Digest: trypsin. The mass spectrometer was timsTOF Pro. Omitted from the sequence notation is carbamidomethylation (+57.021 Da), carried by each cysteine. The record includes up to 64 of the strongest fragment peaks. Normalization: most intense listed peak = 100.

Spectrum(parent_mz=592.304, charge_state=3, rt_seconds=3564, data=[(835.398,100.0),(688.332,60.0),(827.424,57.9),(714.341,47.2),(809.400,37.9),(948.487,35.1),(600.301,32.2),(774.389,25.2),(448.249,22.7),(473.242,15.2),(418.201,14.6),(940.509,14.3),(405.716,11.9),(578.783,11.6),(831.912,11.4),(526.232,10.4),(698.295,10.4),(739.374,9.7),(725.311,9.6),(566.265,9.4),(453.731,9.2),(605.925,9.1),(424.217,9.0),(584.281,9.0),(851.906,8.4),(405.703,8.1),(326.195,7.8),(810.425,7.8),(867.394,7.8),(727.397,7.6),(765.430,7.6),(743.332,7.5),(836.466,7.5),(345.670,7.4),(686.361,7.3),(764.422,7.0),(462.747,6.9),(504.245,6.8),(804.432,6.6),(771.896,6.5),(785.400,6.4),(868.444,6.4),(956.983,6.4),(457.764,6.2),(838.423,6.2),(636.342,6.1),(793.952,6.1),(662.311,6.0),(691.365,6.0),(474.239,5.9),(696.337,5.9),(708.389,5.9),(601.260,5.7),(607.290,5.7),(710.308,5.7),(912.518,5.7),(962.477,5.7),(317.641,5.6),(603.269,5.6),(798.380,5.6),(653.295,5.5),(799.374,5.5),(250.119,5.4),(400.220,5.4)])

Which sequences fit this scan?
LNKDENLLFSQYYK (prob. 99%)

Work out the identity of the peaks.
405.703: b7-NH3(2+) | 418.201: y6(2+) | 473.242: y3 | 526.232: FSQY internal | 600.301: b5 | 688.332: y5 | 696.337: b6-H2O | 714.341: b6 | 774.389: y12(2+) | 827.424: b7 | 835.398: y6 | 912.518: a8 | 940.509: b8 | 948.487: y7

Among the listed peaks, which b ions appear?
b5, b6, b7 and b8.

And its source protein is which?
Murein L,D-transpeptidase YcbB/YkuD (SAMN05444388_101617, A0A1M5GY55), residues 190 to 203.

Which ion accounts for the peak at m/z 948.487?
The peak at m/z 948.487 belongs to y7, i.e. the last 7 residues (LFSQYYK), charge 1+.

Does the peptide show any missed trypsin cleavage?
1 in total, after K3.